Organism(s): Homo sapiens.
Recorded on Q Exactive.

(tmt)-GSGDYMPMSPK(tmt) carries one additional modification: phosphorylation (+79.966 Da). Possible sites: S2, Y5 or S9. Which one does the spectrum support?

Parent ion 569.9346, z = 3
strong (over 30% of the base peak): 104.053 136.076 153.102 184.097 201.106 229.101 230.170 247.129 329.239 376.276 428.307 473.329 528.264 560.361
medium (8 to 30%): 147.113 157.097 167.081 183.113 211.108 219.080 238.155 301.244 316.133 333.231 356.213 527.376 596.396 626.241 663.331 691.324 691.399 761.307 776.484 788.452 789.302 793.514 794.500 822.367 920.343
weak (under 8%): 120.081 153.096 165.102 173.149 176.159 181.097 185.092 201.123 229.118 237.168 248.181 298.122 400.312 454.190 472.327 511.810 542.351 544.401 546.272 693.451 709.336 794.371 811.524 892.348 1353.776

A modification at S2 accounts for b(2) at 454.190 and b(4) at 626.241, whereas one at Y5 does not. The ion evidence from y(3) at 560.361, b(4) at 626.241 and b(5) at 789.302 matches a modified S2 and not a modification on S9. Site assignment: S2 ((tmt)-GS(ph)GDYMPMSPK(tmt)).

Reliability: 99%
Peak labels: y(1) (376.28), y(2) (473.33), intact tag (230.17), immonium M (104.05), y(3) (560.36), immonium Y (136.08), b(4)-H3PO4 (528.26), b(5) (789.30), int. PMS (316.13), b(4) (626.24), b(5)-H3PO4 (691.32), b(6)-H3PO4 (822.37), b(2)-H3PO4 (356.21), y(5) (788.45), a(5) (761.31), b(6) (920.34), y(4) (691.40), y(3)-H2O (542.35), b(2) (454.19), y(2)^2 (237.17), a(6) (892.35), int. PMS-H2O (298.12)